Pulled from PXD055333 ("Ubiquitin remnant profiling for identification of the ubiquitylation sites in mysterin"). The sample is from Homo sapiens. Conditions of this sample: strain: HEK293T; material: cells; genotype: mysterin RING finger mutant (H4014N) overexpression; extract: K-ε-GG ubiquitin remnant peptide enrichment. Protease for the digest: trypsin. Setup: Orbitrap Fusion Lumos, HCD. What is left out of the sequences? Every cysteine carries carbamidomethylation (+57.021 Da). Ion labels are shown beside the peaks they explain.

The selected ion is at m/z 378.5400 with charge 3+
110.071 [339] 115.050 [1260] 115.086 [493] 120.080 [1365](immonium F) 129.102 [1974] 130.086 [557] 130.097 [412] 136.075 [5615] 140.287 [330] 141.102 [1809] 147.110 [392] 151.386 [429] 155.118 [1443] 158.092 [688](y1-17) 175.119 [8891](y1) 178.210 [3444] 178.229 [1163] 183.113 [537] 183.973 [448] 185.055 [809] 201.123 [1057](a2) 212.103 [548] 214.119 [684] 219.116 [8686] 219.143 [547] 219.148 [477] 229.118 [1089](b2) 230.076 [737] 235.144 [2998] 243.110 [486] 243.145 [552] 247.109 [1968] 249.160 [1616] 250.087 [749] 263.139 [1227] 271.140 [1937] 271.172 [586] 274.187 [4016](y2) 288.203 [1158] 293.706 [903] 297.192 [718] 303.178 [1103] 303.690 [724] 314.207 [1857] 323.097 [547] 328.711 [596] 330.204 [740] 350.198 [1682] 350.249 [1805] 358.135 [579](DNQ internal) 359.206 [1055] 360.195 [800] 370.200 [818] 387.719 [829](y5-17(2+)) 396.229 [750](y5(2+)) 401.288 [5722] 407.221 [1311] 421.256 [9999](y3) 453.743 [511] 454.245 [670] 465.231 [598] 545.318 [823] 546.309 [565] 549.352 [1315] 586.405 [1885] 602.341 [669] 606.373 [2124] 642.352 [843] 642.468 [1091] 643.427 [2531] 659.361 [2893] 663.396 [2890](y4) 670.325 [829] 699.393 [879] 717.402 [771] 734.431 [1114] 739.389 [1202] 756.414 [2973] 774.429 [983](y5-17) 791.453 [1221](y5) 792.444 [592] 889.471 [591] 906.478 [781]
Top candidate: IDNQK[GG]FVR
Match confidence: very strong, 99%
Mods: a diglycine remnant of ubiquitin on K5 | Chemical formula: C49H80N16O15 | Theoretical neutral mass: 1132.5989 Da | Precursor mass error: -0.6 ppm | Explained intensity: 27% | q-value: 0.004 | Protein match: RNA ligase 1 (RLIG1, Q8N999) | Location: 310-317 | Organism: Homo sapiens | Order taken from the database: I1-D2